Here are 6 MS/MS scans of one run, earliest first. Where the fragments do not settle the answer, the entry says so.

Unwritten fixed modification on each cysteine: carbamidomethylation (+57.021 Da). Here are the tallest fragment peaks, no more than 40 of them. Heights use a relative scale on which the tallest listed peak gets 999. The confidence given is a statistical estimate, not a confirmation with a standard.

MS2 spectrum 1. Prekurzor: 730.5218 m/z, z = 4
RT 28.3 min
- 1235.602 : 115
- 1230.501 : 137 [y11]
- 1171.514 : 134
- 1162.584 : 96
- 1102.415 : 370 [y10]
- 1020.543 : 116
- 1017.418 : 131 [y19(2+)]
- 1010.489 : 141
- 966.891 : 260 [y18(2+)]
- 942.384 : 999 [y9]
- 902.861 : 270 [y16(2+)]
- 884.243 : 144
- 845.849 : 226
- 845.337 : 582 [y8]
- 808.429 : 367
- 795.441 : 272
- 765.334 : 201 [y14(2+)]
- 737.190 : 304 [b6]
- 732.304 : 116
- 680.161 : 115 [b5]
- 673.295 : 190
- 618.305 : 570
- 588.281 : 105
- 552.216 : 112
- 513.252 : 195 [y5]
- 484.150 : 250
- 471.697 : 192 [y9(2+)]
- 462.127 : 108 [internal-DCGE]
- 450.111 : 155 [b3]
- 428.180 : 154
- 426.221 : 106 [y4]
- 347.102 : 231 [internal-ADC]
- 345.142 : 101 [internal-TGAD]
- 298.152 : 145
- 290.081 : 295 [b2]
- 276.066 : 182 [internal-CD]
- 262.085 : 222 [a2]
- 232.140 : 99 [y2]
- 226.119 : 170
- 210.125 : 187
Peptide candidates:
  CECDDGFTGADCGELKCPN(deam)GCSGHGR via the M+2 peak (90%)
Elemental formula: C111H169N37O46S5 | Bond coverage: 15 of 25 | Protein match: Tenascin (TNC, P24821)

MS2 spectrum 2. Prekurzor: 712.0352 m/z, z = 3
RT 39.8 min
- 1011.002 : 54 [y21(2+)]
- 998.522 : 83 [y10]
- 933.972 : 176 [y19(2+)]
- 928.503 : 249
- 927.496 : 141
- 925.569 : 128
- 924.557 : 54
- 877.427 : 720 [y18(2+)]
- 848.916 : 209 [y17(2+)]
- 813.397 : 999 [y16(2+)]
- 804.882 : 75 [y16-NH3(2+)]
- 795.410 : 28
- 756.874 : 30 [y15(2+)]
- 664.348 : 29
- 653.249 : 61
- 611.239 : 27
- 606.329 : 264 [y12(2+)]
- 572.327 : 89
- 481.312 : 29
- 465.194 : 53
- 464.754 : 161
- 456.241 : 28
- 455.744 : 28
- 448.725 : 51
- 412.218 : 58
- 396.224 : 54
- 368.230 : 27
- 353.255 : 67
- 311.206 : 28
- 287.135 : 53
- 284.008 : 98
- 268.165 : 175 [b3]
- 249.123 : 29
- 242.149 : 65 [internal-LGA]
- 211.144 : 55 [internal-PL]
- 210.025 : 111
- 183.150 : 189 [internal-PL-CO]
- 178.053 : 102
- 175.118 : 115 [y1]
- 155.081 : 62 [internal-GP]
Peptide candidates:
  LGPLGAP(ox)GEDGRP(ox)GP(ox)P(ox)GSIGIR (40%)
  something unlisted (60%)

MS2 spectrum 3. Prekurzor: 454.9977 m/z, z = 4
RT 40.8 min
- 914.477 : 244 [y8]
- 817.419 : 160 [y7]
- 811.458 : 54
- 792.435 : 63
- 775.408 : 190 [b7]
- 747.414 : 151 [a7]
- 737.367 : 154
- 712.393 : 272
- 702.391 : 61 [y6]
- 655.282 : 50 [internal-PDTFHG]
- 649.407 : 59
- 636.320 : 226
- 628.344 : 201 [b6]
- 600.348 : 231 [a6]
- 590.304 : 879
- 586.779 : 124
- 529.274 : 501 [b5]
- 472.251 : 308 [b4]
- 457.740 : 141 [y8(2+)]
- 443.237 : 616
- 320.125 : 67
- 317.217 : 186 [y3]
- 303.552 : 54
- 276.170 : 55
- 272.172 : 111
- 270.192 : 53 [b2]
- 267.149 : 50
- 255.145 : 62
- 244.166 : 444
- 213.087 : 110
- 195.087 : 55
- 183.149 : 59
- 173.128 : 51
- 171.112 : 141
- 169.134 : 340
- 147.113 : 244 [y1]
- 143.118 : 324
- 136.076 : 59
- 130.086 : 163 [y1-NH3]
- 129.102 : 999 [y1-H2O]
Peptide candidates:
  RLSDGVFKPDTFHGLK (99%)
Elemental formula: C83H129N23O23 | Bond coverage: 10 of 15 | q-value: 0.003 | Protein match: Prolargin (PRELP, P51888)

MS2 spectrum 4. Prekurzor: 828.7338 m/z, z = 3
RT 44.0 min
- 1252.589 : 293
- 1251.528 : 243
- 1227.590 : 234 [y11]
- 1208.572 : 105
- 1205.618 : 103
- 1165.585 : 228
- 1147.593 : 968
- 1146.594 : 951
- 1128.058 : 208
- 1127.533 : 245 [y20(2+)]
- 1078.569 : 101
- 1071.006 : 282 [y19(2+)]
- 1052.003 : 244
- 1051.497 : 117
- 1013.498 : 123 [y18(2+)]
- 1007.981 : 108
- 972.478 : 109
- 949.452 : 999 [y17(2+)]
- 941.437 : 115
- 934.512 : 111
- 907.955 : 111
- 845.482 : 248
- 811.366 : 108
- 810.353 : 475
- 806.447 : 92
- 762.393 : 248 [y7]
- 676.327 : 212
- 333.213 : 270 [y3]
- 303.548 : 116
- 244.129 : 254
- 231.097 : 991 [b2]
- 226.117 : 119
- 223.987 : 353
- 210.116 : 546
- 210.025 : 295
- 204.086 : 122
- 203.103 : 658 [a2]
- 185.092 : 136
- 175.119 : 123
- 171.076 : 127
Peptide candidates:
  TEIDKPSQMQVTDVQDNSISVK with a sodium ion in place of a proton (+21.982 Da); the site is not settled (40%)
  something unlisted (60%)

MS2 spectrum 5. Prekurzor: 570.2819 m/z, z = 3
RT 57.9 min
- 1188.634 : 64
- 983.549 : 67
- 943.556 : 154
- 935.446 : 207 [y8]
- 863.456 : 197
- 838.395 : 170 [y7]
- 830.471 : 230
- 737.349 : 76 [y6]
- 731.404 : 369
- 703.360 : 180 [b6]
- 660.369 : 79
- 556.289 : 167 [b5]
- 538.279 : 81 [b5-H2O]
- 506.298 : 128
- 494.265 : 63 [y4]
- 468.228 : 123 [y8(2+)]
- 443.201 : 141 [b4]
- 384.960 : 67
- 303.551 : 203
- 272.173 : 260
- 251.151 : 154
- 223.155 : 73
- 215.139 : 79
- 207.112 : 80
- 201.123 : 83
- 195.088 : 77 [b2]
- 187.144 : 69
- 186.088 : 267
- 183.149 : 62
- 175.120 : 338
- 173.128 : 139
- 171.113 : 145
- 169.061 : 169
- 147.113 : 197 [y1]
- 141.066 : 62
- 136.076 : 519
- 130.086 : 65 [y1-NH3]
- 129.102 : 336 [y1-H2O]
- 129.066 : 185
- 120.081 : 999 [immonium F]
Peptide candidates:
  GHFTLFAPTNEAFEK (99%)
Elemental formula: C80H113N19O23 | Bond coverage: 9 of 14 | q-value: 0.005 | Protein match: Periostin (POSTN, Q15063)

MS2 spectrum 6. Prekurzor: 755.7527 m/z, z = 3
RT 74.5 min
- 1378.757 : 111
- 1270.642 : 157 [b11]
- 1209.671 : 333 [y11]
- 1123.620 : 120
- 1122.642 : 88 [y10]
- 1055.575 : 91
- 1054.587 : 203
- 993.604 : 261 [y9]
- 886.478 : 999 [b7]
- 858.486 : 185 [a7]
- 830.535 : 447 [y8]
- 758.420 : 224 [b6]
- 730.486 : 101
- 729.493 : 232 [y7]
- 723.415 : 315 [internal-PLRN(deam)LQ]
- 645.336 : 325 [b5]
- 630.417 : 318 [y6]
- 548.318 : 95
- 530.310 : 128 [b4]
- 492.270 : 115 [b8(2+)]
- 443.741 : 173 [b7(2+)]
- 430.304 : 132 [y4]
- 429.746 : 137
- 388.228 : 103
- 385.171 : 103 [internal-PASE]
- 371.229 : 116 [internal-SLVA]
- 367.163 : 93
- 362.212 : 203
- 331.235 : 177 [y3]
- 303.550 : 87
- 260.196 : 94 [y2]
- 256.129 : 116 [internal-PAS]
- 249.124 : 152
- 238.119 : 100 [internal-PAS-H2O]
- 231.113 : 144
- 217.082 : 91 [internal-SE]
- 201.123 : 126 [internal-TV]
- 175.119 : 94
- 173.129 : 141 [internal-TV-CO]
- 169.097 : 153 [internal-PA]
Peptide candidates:
  YPLRN(deam)LQPASEYTVSLVAIK via the M+2 peak (90%)
Elemental formula: C104H167N25O31 | Bond coverage: 14 of 19 | Protein match: Fibronectin (FN1, P02751)

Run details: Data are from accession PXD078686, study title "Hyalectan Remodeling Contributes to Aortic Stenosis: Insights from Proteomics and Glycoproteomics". The biological material was derived from Homo sapiens. Proteins were subjected to digestion with trypsin. Instrument: Q Exactive HF; fragmentation: HCD.